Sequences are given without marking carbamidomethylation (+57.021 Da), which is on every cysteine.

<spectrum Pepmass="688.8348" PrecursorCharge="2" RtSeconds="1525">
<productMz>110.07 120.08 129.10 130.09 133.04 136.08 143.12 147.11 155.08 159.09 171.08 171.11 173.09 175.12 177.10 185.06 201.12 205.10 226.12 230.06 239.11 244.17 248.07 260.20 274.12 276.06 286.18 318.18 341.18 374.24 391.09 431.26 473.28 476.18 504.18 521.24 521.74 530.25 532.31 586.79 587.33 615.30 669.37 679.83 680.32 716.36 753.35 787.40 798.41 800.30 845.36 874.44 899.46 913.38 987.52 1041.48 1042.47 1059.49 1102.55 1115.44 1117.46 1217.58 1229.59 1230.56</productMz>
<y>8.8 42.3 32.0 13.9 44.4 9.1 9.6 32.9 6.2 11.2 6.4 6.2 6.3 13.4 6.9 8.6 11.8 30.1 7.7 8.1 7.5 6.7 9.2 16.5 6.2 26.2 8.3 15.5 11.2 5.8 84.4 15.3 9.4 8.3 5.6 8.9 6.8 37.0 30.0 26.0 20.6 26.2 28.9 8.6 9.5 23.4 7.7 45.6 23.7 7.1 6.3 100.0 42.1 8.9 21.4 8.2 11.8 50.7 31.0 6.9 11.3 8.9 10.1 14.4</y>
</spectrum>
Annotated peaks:
- 147.11: y1 +K
- 260.20: y2 +L
- 374.24: y3 +N
- 431.26: y4 +G
- 532.31: y5 +T
- 669.37: y6 +H
- 798.41: y7 +E
- 899.46: y8 +T
- 1059.49: y9 +C
- 530.25: y9++
- 586.79: y10++ +L
- 1229.59: y11 +G
- 615.30: y11++
- 205.10: b2 +FG
- 318.18: b3 +L
- 845.36: b7
- 1117.46: b10 +TGN
- 1230.56: b11 +L
- 129.10: y1-H2O
- 130.09: y1-NH3
- 1041.48: y9-H2O
- 521.24: y9-H2O++
- 521.74: y9-NH3++
- 177.10: a2
- 679.83: parent-H2O++
- 680.32: parent-NH3++
- 143.12: internal-GL-CO
- 171.11: internal-GL
- 239.11: internal-HT
- 274.12: internal-LC
- 110.07: Imm-H
- 120.08: Imm-F
- 133.04: Imm-C(cam)
Top hit: FGLCTEHTGNLK
Conf.: 0.99
Other contenders: none
Chemical formula: C59H93N17O19S
Matched intensity: 54%
Cleavage: one end was not made by the enzyme
Order taken from the database: none

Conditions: The sample is from Actinia fragacea. Sample details: extract: SDT buffer protein extract, trypsin digest. Digestion protease: trypsin. Measurements were performed with Q Exactive HF as the instrument.